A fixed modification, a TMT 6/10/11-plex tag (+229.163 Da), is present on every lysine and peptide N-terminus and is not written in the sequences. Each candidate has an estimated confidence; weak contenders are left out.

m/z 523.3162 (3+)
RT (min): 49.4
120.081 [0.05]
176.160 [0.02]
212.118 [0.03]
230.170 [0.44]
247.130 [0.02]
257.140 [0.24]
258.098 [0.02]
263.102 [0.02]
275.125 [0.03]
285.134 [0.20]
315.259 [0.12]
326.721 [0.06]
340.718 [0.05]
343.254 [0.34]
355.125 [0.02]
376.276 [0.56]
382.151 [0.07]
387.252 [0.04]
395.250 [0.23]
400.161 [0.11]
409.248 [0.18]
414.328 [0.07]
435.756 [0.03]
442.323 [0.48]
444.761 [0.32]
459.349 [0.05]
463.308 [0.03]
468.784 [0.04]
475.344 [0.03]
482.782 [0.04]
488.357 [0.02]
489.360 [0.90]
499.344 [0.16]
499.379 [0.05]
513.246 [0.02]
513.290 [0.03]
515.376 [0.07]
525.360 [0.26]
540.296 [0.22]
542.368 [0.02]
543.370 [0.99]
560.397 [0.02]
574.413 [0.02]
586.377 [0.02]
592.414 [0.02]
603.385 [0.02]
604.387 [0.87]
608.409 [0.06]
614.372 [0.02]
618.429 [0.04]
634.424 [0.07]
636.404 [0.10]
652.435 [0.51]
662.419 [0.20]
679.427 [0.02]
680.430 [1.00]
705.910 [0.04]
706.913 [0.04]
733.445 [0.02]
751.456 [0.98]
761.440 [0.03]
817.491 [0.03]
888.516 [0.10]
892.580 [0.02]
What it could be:
1) LVTHHFDIK: 99%
Precursor error: -1.3 ppm; Share of listed intensity explained: 87%; Bond coverage: 8 of 8; Protein match: Sorbitol dehydrogenase (Sord1, Q960H1); Protein positions: 318-326; Species: Drosophila melanogaster; Observed mass: 1566.927 Da; Residues the ladder does not order: none
Fragment annotation: imm(F) = 120.081, intact tag = 230.170, int(HH-CO) = 247.130, int(HF-CO) = 257.140, int(FD) = 263.102, int(HH) = 275.125, int(HF) = 285.134, a1+ = 315.259, b4++ = 340.718, b1+ = 343.254, y1+ = 376.276, int(HFD) = 400.161, b5++ = 409.248, a2+ = 414.328, y5-H2O++ = 435.756, b2+ = 442.323, y5++ = 444.761, b6++ = 482.782, y2+ = 489.360, int(HFDI) = 513.246, y6++ = 513.290, a3+ = 515.376, b3-H2O+ = 525.360, b7++ = 540.296, b3+ = 543.370, y3-H2O+ = 586.377, y3+ = 604.387, a4+ = 652.435, b4-H2O+ = 662.419, b4+ = 680.430, y4-H2O+ = 733.445, y4+ = 751.456, b5+ = 817.491, y5+ = 888.516

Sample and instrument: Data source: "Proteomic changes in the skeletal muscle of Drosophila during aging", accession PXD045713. The material is from Drosophila melanogaster. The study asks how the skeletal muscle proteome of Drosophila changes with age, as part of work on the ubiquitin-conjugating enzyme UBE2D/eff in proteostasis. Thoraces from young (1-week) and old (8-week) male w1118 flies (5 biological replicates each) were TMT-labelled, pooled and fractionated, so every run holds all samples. Sample details: run type: fraction series; strain: w1118; material: thorax (skeletal muscle), male; mixed conditions: age 1 week and 8 weeks; fraction: 5. Protease used: trypsin. Measured on Orbitrap Fusion (HCD).